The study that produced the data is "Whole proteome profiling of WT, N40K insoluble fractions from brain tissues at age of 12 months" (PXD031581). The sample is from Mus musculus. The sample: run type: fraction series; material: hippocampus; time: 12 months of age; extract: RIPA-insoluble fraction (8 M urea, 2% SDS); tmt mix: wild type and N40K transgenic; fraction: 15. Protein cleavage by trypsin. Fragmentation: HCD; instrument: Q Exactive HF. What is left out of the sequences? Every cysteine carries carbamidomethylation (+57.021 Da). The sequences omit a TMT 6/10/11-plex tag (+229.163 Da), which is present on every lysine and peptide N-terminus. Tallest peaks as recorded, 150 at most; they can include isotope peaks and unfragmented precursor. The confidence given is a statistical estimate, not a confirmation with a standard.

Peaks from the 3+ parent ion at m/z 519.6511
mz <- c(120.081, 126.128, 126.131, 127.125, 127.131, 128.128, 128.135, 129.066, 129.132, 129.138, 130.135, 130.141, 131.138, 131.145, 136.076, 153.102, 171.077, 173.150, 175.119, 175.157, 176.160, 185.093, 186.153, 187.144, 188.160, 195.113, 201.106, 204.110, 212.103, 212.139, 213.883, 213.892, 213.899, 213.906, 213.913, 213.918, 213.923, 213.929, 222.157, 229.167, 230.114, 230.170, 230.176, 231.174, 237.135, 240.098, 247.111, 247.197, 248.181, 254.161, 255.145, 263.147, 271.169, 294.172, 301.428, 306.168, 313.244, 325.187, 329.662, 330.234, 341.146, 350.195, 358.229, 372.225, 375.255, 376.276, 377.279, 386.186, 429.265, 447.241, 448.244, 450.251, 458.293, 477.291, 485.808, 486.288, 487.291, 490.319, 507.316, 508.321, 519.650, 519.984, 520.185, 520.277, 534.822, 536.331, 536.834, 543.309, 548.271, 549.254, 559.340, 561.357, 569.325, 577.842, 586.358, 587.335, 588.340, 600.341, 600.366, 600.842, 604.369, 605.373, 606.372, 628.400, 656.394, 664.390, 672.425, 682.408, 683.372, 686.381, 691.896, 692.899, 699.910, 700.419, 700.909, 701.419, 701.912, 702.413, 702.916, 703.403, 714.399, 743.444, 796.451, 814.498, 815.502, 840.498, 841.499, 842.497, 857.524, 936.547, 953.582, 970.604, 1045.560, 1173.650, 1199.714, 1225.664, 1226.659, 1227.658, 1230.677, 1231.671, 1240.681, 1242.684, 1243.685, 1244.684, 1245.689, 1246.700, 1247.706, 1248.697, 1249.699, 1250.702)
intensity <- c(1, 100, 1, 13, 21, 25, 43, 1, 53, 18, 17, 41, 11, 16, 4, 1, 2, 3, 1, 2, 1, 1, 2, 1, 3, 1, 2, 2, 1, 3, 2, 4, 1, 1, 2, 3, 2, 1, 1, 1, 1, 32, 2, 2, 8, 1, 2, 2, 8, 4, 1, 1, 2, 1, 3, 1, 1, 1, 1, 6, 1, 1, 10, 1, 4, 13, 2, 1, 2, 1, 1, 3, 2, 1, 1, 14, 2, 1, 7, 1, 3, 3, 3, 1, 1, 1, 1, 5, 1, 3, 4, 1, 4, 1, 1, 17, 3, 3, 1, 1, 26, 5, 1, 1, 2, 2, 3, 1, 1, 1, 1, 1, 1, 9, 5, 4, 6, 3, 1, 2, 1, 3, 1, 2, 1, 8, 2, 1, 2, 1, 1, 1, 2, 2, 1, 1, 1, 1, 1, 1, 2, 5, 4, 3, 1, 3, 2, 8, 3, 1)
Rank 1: QQTLPRPMK, probability 0.99
Modified residues: only the fixed ones; Elemental formula: C63[13C]8H123N17[15N]2O17S; Calculated monoisotopic mass: 1555.9274 Da; Precursor mass error: +2.6 ppm; Explained intensity: 76%; Backbone bonds with an ion: 7 of 8; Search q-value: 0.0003; Protein match: Protein bassoon (Bsn, O88737); Species: Mus musculus; Measured neutral mass: 1555.931 Da; Order not shown by the fragments: P5-R6
Ions assigned: 376.276 [y1+] | 507.316 [y2+] | 254.161 [y2++] | 604.369 [y3+] | 857.524 [y5+] | 429.265 [y5++] | 970.604 [y6+] | 485.808 [y6++] | 536.331 [y7++] | 1199.714 [y8+] | 600.366 [y8++] | 358.229 [b1+] | 486.288 [b2+] | 587.335 [b3+] | 700.419 [b4+] | 953.582 [b6+] | 477.291 [b6++] | 586.358 [y3-H2O+] | 294.172 [y3-NH3++] | 743.444 [y4-NH3+] | 372.225 [y4-NH3++] | 840.498 [y5-NH3+] | 569.325 [b3-H2O+] | 682.408 [b4-H2O+] | 936.547 [b6-NH3+] | 330.234 [a1+] | 458.293 [a2+] | 559.340 [a3+] | 672.425 [a4+] | 519.650 [prec+++] | 212.103 [QT-H2O internal] | 230.114 [QT internal] | 230.170 [intact tag] | 126.128 [tag reporter] | 126.131 [tag reporter] | 127.125 [tag reporter] | 127.131 [tag reporter] | 128.128 [tag reporter] | 128.135 [tag reporter] | 129.132 [tag reporter] | 129.138 [tag reporter] | 130.135 [tag reporter] | 130.141 [tag reporter] | 131.138 [tag reporter] | 131.145 [tag reporter] | 231.174 [intact tag 13C] | 377.279 [y1+ 13C] | 487.291 [b2+ 13C] | 508.321 [y2+ 13C] | 519.984 [prec+++ 13C] | 536.834 [y7++ 13C] | 588.340 [b3+ 13C] | 605.373 [y3+ 13C] | 606.372 [y3+ 13C2] | 701.419 [b4+ 13C] | 841.499 [y5-NH3+ 13C] | 842.497 [y5-NH3+ 13C2]